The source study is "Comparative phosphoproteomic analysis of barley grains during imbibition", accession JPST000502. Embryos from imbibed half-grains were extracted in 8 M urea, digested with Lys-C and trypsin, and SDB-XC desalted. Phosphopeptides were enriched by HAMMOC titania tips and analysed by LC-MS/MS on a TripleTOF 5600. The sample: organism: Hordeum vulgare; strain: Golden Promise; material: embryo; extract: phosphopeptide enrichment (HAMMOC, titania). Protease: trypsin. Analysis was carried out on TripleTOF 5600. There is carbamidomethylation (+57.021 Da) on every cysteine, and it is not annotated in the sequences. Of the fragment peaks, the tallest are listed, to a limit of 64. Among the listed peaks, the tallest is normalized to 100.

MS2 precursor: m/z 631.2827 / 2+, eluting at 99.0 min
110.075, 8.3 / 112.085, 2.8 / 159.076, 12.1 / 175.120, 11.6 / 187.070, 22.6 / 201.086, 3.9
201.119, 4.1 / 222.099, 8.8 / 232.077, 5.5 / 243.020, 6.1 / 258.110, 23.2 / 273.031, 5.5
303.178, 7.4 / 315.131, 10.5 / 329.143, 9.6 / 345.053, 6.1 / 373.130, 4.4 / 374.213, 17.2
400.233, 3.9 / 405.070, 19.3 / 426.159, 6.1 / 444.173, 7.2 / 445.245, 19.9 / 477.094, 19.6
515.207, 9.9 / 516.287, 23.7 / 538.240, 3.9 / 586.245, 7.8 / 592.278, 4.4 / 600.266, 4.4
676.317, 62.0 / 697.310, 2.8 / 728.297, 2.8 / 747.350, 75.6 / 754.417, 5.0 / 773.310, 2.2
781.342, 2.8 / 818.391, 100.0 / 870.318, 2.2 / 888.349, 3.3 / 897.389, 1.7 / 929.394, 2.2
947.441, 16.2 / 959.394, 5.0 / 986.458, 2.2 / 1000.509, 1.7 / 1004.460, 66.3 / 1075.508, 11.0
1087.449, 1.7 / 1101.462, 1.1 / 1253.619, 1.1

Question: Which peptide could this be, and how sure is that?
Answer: DAAGEAACAAAGAR
Estimated confidence: near certain, 99%

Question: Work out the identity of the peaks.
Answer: Imm-R-NH3 (112.085), a2+ (159.076), y1+ (175.120), b2+ (187.070), internal EA (201.086), internal AC (232.077), b3+ (258.110), y3+ (303.178), b4+ (315.131), internal AAGE (329.143), y4+ (374.213), b5-H2O+ (426.159), b5+ (444.173), y5+ (445.245), b6+ (515.207), y6+ (516.287), y12++ (538.240), b7+ (586.245), y7+ (676.317), y8+ (747.350), y9+ (818.391), b10+ (888.349), y10+ (947.441), b11+ (959.394), y11-H2O+ (986.458), y11+ (1004.460), y12+ (1075.508), b13+ (1087.449)

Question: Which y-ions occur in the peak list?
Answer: y1, y3, y4, y5, y6, y7, y8, y9, y10, y11 and y12.

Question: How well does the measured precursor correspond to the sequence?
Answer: From the calculated m/z, 631.2831, an error of -0.7 ppm follows.

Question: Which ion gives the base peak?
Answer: m/z 818.391 represents y9+, namely the last 9 residues (AACAAAGAR), charge 1+.

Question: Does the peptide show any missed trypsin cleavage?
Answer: Zero.